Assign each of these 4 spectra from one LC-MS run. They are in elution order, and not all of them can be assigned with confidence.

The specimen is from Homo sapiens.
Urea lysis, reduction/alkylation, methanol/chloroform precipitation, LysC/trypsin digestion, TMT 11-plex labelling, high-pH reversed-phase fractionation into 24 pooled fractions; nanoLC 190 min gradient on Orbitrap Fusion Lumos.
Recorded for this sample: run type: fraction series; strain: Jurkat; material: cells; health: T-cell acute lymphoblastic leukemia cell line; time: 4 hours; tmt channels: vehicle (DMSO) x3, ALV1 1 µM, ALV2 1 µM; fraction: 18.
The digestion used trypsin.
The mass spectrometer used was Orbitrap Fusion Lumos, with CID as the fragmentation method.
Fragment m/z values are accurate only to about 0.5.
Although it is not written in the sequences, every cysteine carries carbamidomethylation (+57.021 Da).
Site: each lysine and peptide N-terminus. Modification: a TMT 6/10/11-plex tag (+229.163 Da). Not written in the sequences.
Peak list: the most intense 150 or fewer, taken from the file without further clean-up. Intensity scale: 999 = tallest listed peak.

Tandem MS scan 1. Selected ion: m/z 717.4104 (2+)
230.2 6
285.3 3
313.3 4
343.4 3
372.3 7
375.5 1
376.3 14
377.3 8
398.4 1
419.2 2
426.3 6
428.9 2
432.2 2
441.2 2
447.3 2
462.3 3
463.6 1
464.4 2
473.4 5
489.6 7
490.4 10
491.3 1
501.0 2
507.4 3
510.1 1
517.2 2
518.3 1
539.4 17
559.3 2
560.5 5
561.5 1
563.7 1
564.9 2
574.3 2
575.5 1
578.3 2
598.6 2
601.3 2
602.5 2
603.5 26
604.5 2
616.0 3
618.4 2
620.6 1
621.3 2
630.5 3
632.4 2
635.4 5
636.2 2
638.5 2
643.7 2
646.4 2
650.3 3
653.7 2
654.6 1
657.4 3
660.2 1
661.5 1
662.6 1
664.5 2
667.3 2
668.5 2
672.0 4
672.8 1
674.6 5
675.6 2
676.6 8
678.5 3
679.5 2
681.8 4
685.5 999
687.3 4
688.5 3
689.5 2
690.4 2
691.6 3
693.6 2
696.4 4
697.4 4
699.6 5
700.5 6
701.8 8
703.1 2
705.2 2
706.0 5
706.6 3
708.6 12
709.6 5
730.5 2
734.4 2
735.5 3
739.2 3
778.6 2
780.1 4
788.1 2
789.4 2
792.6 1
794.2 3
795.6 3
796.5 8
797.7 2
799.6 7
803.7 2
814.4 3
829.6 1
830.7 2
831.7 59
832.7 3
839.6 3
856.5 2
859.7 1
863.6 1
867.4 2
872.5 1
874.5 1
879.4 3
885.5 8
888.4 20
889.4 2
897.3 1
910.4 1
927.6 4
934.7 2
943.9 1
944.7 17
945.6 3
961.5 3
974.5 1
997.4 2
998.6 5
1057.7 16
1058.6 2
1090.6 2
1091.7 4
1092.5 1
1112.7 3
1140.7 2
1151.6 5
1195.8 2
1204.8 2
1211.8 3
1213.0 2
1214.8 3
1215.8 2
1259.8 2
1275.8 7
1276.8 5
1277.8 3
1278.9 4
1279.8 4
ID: M[Oxidation]ILPVGAANFR (0.90)
Annotation:
ion	m/z
b3+	603.5
b3+ M+1	604.5
y8+	831.7
y8+ M+1	832.7

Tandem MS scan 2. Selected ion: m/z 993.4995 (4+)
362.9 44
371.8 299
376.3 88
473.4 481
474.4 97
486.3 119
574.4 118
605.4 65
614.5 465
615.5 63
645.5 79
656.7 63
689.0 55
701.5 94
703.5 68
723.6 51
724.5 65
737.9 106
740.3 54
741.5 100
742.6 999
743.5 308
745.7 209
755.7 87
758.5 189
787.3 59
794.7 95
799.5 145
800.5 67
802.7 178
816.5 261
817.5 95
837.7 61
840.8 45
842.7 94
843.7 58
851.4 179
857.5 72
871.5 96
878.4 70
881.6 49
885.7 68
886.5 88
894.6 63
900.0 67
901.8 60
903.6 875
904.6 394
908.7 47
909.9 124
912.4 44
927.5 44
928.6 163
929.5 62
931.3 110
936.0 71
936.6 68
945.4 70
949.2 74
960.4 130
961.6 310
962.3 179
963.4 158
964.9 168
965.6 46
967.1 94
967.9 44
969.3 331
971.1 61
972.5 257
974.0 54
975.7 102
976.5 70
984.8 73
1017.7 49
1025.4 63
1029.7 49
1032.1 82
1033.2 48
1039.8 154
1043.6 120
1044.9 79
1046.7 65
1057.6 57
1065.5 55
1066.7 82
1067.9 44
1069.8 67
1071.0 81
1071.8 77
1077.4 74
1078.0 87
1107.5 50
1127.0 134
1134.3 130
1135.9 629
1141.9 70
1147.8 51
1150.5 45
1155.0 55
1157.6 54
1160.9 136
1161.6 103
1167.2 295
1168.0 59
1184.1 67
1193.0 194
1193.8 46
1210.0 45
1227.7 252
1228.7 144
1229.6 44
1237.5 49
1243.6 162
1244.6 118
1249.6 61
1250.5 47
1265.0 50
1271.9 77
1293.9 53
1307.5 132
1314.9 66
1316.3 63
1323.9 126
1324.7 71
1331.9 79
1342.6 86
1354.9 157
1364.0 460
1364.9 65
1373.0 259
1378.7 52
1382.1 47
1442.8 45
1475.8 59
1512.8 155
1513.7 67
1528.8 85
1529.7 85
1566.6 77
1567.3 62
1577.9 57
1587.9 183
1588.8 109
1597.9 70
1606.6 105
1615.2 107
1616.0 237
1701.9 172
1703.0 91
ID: SQEELSPS[Phospho]PPLLNPSTPQSTESQPTTGEPATPK (0.80); SQEELS[Phospho]PSPPLLNPSTPQSTESQPTTGEPATPK (0.05); something unlisted (0.15)
Annotation under the best match:
ion	m/z
y5++	371.8
y1+	376.3
y2+	473.4
y2+ M+1	474.4
b3+ or y3+	574.4
y10++	614.5
y4+	645.5
b4+	703.5
y5-H2O+	724.5
y5+	742.6
y5+ M+1	743.5
b5-NH3+	799.5
b5-NH3+ M+1	800.5
b5+	816.5
b5+ M+1	817.5
y6+	871.5
b6-NH3+	886.5
b6+	903.6
b6+ M+1	904.6
y7+	928.6
y7+ M+1	929.5
parent-H3PO4++++	969.3
y8+	1029.7
y18++	1043.6
b18-H3PO4++	1057.6
y20++	1135.9
y21++	1193.0
y10+	1227.7
y10+ M+1	1228.7
b23-H3PO4++	1323.9
b23-H2O++	1364.0
b23++	1373.0
y12+	1442.8
b12+	1587.9
b12+ M+1	1588.8
b28++ or b29-H3PO4++	1615.2
b13+	1701.9
b13+ M+1	1703.0

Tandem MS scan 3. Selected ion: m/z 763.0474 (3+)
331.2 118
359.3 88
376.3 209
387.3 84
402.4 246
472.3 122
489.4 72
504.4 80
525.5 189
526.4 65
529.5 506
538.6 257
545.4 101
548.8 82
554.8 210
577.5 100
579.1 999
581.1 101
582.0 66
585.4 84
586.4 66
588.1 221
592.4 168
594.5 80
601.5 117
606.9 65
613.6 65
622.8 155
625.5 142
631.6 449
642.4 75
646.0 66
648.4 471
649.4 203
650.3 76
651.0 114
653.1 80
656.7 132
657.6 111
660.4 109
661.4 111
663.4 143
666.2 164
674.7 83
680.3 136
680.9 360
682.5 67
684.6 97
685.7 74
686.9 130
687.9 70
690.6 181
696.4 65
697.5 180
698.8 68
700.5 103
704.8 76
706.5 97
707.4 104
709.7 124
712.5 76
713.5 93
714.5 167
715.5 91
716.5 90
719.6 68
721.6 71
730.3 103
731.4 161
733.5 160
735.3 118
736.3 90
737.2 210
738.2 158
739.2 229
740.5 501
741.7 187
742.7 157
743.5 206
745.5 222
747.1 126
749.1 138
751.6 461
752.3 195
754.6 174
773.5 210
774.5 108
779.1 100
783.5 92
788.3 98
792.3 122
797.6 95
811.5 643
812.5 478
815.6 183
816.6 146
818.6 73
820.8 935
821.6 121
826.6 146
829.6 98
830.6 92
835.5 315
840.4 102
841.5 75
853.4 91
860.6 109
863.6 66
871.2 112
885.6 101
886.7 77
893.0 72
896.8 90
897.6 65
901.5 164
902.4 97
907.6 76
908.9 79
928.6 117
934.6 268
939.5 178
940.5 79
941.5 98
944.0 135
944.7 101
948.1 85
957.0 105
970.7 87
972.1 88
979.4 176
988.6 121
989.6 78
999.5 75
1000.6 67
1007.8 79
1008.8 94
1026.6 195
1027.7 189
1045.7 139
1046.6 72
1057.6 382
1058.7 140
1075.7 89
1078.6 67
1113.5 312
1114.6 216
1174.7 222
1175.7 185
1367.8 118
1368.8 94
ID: LEGMLSQSVSSQYN[Deamidated]MAGVR (0.90)
Annotation:
ion	m/z
y3+	331.2
y4+	402.4
b2+	472.3
b3+	529.5
b9-H2O++	579.1
b9++	588.1
y11++	606.9
b10++	631.6
b4-H2O+	642.4
y6+	648.4
y6+ M+1	649.4
b4+	660.4
y13++	714.5
b5+	773.5
b5+ M+1	774.5
y7+	811.5
b13++	820.8
b6+	860.6
y8+	939.5
y8+ M+1	940.5
b7+	988.6
b7+ M+1	989.6
b17++	1007.8
y9+	1026.6
b8+	1075.7
y10+	1113.5
y10+ M+1	1114.6
b9+	1174.7
b9+ M+1	1175.7

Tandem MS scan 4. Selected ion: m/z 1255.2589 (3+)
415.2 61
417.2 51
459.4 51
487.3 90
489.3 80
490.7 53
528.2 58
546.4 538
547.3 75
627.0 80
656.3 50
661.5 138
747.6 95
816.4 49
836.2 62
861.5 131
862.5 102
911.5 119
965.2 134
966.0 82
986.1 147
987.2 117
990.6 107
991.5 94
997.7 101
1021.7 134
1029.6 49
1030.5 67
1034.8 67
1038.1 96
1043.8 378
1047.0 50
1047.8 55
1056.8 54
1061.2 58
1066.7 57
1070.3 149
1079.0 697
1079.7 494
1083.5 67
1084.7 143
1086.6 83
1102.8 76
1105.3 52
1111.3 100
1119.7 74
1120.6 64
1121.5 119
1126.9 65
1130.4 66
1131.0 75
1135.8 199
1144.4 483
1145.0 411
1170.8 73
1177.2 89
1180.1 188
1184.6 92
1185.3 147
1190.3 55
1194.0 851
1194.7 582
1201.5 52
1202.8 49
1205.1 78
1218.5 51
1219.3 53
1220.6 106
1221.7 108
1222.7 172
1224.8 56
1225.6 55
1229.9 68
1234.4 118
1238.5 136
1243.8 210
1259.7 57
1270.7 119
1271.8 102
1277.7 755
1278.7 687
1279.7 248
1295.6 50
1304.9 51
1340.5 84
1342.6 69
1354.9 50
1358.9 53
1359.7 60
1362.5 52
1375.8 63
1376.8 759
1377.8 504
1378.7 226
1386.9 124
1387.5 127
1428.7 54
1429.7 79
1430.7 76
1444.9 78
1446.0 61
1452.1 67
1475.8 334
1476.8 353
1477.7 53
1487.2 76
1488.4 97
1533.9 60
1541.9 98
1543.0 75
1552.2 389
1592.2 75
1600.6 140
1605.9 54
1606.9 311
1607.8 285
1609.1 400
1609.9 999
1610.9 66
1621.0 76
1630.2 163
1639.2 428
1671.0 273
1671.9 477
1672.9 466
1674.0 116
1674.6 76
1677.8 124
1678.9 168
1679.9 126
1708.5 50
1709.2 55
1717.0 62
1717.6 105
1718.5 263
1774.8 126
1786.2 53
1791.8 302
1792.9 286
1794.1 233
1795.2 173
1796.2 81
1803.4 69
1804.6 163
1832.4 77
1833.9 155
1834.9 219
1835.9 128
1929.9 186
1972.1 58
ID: VSAPYYSSWGTLEYHN[Deamidated]AMVVGTEEAEDGSAGVR at M+1 (0.90)
Annotation:
ion	m/z
a3+	459.4
y5+	489.3
y6+	546.4
y6+ M+1	547.3
y7+	661.5
b5+	747.6
y9+	861.5
b15++	986.1
y10+	990.6
b7+	997.7
y20-H2O++	1038.1
b16++	1043.8
b8-H2O+	1066.7
b17-H2O++	1070.3
b17++	1079.0
b8+	1084.7
y11+	1119.7
y11+ M+1	1120.6
b18-H2O++	1135.8
b18++	1144.4
b19-H2O++	1185.3
b19++	1194.0
y12+	1220.6
b20++	1243.8
y13-H2O+	1259.7
b9+	1270.7
b9+ M+1	1271.8
y13+	1277.7
y13+ M+1	1278.7
y25++	1340.5
y14-NH3+	1359.7
y14+	1376.8
y14+ M+1	1377.8
b23++	1387.5
b11+	1428.7
y15+	1475.8
y15+ M+1	1476.8
b25++	1487.2
b12+	1541.9
b12+ M+1	1543.0
b26++	1552.2
b27-H2O++	1600.6
y16+	1606.9
y16+ M+1	1607.8
b27++	1609.1
y30++	1639.2
b13+	1671.0
y17+	1677.8
b30++	1717.0
b14+	1833.9
y19+	1929.9